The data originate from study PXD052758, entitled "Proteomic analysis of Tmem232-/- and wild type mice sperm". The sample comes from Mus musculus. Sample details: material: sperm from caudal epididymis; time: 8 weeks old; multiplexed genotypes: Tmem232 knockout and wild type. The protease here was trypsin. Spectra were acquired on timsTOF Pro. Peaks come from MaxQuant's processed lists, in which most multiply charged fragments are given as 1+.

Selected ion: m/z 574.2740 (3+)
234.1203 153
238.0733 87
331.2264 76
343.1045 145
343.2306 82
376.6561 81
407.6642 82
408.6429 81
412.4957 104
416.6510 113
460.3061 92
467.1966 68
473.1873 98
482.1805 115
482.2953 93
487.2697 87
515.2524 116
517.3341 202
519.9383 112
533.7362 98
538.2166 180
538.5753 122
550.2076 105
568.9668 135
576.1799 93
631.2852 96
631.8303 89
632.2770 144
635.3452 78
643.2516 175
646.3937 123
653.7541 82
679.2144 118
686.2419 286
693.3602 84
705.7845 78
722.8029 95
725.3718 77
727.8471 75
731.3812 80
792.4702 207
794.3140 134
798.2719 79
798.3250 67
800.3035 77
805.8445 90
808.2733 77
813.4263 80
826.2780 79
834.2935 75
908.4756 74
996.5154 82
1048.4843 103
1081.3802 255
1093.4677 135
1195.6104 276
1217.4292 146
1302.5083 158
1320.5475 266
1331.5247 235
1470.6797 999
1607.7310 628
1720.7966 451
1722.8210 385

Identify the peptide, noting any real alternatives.
1. IHC(cam)DC(cam)KDFQGSLIK	0.99

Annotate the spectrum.
407.6642: b_6++
460.3061: y_4
517.3341: y_5
686.2419: b_5
722.8029: b_12-NH3++
792.4702: y_7
1195.6104: y_10
1331.5247: b_11-NH3
1470.6797: y_12
1607.7310: y_13

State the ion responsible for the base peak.
The identity of the m/z 1470.6797 peak is y_12: the last 12 residues (CDCKDFQGSLIK), charge 1+.

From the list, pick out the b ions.
b5 and b6.

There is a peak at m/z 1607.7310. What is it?
For m/z 1607.7310, the assignment is y_13: the last 13 residues (HCDCKDFQGSLIK), charge 1+.

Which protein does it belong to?
Zonadhesin (Zan, O88799), residues 4680 to 4693 (other genes whose proteins hold it: 1).